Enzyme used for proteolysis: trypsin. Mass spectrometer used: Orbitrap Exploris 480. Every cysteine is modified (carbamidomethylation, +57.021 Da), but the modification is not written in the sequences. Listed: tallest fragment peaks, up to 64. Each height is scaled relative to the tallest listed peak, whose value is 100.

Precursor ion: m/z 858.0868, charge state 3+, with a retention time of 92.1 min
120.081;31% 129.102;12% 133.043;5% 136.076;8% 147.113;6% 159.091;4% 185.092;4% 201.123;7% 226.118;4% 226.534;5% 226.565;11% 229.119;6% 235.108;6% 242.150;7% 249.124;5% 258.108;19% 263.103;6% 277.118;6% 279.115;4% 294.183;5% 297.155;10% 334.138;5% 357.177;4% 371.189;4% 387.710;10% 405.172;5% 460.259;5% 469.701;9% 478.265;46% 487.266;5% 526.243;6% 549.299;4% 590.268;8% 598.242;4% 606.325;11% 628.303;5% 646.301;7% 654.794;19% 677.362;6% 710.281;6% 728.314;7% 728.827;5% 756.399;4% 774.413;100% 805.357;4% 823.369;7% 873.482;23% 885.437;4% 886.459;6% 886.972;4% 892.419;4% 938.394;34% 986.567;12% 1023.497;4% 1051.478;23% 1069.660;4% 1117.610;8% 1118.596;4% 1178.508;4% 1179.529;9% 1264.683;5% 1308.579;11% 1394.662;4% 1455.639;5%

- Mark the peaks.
  147.113: y1, 294.183: y2, 478.265: y4, 549.299: y5, 606.325: y6, 677.362: y7, 774.413: y8, 387.710: y8 2+, 873.482: y9, 986.567: y10, 1117.610: y11, 1264.683: y12, 710.281: b8, 823.369: b9, 938.394: b10, 469.701: b10 2+, 1051.478: b11, 526.243: b11 2+, 1179.529: b12, 590.268: b12 2+, 1308.579: b13, 654.794: b13 2+, 1455.639: b14, 129.102: y1-H2O, 460.259: y4-H2O, 756.399: y8-H2O, 805.357: b9-H2O, 185.092: int PS, 201.123: int SL, 226.118: int PAG, 229.119: int LD, 235.108: int SF, 242.150: int IQ, 249.124: int EF-CO, 258.108: int QE, 277.118: int EF, 279.115: int FM, 297.155: int PAGA, 357.177: int DIQ, 371.189: int IQE, 120.081: immonium F

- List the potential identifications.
  1. GGAHADNSLDIQEFMLVPAGAPSFK 99%

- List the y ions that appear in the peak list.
  y1, y2, y4, y5, y6, y7, y8, y9, y10, y11 and y12.

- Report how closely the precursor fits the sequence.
  The theoretical m/z is 858.0882, which gives an error of -1.6 ppm.